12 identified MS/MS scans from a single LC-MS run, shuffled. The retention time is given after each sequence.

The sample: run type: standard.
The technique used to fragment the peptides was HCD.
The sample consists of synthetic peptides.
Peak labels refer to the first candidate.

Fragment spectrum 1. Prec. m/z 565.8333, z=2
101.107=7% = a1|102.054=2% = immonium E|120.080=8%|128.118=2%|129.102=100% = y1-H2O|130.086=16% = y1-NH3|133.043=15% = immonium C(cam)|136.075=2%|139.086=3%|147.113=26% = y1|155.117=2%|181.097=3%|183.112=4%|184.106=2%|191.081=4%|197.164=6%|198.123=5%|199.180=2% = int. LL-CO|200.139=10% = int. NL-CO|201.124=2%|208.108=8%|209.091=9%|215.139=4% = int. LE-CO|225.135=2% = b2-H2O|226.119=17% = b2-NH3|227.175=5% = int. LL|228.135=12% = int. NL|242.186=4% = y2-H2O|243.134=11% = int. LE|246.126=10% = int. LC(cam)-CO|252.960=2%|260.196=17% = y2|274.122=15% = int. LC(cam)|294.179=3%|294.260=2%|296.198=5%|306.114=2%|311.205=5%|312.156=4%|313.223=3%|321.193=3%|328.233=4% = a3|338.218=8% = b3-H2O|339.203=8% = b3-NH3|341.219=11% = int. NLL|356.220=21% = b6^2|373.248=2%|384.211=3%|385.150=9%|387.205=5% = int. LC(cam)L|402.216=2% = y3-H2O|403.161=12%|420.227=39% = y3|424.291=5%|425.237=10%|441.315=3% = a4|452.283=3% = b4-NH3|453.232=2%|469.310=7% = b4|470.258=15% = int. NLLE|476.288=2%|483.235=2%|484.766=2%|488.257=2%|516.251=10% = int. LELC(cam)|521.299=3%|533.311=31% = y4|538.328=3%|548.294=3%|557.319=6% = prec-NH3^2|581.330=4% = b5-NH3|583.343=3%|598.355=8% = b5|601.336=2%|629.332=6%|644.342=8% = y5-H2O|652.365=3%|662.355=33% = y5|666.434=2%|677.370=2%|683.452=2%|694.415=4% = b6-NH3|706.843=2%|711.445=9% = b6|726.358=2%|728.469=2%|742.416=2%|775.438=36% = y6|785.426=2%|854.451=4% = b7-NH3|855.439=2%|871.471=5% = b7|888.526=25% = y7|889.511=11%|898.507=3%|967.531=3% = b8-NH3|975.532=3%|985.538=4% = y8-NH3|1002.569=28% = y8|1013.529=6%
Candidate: KNLLELC(cam)LK, 99%
Recorded at 38.9 min

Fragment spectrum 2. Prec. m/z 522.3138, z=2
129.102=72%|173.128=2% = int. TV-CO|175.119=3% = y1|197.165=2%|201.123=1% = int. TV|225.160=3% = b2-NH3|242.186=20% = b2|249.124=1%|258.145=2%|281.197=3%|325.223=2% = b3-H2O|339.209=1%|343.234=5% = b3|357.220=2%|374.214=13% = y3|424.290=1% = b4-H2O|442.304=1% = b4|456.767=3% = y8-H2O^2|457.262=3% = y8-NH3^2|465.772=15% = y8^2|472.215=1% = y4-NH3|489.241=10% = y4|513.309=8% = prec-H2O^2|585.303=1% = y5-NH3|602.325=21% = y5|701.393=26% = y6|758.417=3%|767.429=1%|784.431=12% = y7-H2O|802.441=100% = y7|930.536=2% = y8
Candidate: LKTVLDQAR, 99%
Recorded at 23.0 min

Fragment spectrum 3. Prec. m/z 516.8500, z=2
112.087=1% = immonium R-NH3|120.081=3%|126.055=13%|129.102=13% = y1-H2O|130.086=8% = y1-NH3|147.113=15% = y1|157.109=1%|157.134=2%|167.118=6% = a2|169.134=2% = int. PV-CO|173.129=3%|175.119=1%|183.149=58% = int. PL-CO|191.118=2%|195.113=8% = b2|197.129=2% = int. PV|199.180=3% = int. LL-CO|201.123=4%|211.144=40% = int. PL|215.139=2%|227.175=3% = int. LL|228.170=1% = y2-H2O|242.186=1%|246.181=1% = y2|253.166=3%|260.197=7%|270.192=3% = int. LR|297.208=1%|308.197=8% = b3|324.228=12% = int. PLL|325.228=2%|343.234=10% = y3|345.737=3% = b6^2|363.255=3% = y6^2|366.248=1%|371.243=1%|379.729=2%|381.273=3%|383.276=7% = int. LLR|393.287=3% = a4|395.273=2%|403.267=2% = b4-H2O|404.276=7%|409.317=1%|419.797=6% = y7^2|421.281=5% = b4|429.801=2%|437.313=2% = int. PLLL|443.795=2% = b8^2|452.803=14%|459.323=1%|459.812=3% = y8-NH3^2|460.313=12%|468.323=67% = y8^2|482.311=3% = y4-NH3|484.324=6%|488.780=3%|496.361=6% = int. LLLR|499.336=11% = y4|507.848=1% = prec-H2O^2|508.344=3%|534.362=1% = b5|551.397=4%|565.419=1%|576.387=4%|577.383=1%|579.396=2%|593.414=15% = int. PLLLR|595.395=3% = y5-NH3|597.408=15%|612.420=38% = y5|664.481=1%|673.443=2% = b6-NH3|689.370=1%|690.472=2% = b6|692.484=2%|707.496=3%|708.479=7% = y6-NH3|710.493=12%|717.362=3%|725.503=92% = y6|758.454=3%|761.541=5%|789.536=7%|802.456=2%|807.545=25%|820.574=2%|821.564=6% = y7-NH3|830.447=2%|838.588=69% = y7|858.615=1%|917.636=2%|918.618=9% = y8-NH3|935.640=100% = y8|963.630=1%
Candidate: PPLLLRPVK, 99%
Recorded at 32.4 min

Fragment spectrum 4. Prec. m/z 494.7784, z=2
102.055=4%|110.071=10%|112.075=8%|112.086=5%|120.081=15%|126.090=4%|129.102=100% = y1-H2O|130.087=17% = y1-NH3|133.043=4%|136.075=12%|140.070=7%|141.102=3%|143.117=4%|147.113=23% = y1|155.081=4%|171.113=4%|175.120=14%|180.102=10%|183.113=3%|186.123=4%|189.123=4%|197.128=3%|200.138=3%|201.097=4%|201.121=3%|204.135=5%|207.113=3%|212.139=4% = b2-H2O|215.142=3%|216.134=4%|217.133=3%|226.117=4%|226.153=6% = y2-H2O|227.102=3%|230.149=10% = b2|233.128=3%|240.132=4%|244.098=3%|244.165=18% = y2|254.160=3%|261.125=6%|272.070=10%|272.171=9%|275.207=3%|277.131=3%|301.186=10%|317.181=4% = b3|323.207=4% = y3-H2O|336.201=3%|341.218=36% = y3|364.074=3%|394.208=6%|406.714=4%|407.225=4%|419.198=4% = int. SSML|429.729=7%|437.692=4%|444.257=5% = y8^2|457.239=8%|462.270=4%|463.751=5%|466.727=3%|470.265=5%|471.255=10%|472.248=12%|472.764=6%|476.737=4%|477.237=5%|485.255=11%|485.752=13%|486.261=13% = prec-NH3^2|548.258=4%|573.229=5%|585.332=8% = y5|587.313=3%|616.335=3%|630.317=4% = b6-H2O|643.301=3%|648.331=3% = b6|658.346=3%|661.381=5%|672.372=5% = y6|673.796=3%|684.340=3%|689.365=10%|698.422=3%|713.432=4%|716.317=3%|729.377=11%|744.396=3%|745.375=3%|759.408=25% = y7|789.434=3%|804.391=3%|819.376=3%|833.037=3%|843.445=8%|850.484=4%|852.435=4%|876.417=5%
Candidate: TKSSMLPPK, 99%
Recorded at 17.0 min

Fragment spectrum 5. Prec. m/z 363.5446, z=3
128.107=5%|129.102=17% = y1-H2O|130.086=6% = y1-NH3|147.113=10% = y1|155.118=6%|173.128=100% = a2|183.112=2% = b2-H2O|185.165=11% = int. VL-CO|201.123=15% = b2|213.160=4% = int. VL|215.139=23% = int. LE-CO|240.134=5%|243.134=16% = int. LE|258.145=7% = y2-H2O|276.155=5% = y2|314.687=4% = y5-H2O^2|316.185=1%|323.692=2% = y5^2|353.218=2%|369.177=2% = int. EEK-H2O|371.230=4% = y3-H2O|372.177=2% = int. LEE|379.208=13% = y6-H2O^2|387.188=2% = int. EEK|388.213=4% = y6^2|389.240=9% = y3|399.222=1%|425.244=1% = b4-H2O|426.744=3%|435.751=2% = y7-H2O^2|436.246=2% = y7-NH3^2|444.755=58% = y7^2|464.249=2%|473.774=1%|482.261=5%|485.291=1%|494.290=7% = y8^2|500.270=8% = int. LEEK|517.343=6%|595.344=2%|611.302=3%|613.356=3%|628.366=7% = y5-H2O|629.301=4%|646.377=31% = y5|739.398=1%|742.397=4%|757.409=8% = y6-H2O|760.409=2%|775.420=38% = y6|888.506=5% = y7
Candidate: TVLEEKLEK, 99%
Recorded at 22.8 min

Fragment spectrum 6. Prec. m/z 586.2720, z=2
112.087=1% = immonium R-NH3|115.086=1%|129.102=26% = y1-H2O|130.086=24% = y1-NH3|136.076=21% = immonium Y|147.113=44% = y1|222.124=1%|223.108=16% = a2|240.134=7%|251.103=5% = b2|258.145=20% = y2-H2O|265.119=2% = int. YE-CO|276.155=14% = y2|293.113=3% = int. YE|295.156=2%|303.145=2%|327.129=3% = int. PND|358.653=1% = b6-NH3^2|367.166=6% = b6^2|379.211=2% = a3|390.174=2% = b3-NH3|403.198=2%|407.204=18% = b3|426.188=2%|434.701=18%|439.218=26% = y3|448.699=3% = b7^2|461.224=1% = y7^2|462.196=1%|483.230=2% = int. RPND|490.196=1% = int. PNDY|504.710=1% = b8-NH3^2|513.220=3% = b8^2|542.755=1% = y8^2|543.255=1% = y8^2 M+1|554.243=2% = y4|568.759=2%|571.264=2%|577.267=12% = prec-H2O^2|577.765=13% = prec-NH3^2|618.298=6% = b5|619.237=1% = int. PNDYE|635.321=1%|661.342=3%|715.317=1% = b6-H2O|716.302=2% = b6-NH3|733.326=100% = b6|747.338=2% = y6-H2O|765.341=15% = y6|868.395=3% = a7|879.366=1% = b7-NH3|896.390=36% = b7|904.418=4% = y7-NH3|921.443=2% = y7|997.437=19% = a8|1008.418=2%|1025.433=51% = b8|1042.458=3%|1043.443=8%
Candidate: SYRPNDYEK, 99%
Recorded at 14.7 min

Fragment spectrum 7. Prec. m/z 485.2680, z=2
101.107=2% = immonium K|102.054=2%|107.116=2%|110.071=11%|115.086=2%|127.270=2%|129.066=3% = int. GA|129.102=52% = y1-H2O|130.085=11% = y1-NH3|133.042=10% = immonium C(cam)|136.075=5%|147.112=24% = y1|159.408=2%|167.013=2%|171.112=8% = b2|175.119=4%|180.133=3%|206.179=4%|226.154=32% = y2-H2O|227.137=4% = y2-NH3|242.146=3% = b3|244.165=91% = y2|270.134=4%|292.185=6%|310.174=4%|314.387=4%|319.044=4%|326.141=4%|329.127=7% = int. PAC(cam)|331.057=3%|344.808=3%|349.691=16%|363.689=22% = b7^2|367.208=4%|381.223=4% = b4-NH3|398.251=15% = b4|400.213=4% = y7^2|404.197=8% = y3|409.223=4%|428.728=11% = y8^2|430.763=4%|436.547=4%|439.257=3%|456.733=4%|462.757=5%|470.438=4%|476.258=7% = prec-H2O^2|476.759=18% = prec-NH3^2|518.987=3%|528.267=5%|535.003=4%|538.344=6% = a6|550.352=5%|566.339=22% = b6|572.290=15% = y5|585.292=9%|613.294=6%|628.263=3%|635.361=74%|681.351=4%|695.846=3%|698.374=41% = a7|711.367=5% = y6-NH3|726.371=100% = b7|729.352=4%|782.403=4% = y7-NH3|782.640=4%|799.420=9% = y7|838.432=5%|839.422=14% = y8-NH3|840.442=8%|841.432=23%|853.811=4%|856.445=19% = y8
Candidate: LGARPAC(cam)PK, 99%
Recorded at 12.7 min

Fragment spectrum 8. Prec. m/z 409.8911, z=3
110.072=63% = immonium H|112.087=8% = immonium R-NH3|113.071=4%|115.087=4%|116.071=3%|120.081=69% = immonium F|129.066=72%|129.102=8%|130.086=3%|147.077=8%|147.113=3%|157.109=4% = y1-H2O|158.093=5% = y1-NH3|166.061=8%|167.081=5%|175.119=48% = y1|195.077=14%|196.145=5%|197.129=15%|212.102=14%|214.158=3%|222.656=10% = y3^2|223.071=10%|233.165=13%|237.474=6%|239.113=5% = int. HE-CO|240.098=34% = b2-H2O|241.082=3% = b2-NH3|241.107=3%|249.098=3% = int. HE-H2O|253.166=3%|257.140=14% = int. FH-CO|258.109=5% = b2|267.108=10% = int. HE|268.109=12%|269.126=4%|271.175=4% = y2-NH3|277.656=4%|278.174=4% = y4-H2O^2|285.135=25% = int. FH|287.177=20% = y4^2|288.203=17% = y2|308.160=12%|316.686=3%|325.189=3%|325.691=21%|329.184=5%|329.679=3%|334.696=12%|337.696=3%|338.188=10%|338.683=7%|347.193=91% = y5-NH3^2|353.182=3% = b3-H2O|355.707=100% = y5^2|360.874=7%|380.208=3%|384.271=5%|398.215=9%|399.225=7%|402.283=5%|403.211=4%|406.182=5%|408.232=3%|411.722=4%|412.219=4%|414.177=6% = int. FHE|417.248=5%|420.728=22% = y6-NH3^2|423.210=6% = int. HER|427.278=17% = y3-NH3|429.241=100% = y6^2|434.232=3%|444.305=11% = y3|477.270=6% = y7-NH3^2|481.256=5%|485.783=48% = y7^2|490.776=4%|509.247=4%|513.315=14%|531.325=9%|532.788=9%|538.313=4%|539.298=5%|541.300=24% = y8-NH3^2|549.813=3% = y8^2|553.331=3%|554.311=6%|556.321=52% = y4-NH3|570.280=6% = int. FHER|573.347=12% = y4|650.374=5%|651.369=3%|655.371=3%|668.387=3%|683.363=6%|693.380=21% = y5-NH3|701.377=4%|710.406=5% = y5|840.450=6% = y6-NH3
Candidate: EQLFHERIR, 99%
Recorded at 23.3 min

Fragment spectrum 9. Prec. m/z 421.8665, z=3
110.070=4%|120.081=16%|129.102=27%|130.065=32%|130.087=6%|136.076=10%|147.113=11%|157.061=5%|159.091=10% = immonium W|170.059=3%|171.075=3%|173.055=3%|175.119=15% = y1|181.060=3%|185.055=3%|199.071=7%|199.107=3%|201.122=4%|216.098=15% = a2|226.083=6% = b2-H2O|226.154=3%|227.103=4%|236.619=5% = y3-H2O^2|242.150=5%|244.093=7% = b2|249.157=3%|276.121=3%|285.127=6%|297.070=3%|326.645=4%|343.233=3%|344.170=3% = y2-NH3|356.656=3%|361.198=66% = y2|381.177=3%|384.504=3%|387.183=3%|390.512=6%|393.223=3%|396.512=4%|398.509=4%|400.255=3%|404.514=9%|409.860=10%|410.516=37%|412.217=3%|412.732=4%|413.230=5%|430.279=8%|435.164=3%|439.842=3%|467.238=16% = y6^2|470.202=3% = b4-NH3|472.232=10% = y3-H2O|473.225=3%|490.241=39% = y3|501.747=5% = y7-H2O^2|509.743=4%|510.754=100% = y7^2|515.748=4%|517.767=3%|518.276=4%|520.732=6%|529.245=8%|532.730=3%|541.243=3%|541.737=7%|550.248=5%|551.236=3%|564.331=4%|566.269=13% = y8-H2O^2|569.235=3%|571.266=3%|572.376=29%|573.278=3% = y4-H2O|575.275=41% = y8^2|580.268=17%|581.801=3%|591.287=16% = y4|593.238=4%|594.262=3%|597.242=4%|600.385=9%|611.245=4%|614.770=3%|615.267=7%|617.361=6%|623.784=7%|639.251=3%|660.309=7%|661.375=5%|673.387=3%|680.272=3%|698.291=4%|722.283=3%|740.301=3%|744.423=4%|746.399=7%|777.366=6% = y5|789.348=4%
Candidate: NESRWTEWR, 99%
Recorded at 28.0 min

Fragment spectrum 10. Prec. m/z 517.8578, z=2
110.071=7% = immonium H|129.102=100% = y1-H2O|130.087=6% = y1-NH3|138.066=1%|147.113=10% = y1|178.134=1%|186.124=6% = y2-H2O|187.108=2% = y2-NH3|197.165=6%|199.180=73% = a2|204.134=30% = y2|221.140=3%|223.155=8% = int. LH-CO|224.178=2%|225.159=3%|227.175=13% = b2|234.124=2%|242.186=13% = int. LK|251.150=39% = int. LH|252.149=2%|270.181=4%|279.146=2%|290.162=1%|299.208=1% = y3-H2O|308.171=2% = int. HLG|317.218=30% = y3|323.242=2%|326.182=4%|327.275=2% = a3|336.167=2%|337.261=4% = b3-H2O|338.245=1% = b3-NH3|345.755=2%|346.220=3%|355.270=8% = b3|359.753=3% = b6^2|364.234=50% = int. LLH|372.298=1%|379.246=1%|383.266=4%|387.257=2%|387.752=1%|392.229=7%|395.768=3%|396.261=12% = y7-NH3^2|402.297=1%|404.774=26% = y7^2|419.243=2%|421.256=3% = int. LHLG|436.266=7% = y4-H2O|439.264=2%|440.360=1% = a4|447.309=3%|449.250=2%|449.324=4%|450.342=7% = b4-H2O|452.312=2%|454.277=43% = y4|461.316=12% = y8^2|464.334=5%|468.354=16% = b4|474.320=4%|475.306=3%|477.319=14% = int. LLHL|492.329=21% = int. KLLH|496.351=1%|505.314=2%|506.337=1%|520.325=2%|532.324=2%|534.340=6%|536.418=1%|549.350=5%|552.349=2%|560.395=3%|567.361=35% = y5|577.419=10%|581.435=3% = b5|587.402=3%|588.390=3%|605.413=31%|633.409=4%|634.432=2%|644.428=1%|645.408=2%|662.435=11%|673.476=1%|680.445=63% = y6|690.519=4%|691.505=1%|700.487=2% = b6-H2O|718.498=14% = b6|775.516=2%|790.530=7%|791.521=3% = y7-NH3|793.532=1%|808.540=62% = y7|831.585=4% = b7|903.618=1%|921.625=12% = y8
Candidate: LLKLLHLGK, 99%
Recorded at 34.5 min

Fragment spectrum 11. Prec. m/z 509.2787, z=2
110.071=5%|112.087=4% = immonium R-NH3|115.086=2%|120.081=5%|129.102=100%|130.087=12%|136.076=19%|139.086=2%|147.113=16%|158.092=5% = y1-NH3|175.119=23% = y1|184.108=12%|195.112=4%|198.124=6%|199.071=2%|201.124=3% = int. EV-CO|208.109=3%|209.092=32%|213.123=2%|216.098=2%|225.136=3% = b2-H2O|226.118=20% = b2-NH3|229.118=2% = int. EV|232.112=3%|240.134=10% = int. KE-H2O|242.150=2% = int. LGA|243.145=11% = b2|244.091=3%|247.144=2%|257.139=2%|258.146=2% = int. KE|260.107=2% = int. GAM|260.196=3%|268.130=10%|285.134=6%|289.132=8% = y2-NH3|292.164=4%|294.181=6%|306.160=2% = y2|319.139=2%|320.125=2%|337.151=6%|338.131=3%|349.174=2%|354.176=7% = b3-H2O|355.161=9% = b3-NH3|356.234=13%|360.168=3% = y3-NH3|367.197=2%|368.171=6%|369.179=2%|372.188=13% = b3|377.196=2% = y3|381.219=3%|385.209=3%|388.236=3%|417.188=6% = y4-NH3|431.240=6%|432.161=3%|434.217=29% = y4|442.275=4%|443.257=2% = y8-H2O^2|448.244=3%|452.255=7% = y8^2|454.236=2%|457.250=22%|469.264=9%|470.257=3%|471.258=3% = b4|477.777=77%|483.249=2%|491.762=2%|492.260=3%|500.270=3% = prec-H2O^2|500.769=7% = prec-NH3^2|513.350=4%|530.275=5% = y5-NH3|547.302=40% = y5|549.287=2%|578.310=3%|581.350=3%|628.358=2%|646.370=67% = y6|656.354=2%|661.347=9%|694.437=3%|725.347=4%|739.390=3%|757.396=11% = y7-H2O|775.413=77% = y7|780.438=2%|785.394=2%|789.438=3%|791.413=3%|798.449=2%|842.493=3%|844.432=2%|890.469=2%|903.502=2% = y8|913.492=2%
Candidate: NKEVLGAMR, 99%
Recorded at 20.1 min

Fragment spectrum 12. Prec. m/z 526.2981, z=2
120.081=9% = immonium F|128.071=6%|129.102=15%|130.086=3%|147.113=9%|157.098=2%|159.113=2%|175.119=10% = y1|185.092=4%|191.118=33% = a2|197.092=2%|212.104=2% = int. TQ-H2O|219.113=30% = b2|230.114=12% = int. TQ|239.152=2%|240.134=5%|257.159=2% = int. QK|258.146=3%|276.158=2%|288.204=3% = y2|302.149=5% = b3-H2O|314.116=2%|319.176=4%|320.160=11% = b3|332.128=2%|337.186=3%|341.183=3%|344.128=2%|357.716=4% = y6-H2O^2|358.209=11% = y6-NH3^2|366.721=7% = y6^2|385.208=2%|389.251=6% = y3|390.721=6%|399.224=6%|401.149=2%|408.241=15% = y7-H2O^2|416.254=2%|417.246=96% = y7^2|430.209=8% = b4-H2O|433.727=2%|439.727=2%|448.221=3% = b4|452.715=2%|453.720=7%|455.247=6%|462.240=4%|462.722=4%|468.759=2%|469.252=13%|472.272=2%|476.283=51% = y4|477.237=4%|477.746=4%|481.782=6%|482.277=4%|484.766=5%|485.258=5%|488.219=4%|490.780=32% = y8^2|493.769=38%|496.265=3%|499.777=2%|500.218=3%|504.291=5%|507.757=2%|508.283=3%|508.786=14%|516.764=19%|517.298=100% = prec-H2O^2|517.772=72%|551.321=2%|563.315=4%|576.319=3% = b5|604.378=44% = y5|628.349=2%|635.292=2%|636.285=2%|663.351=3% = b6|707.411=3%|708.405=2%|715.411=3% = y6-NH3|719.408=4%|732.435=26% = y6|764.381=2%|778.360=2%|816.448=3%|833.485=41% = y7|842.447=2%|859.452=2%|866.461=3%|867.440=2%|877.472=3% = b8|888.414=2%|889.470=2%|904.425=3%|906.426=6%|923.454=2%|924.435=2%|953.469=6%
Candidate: AFTQKSTLR, 99%
Recorded at 17.5 min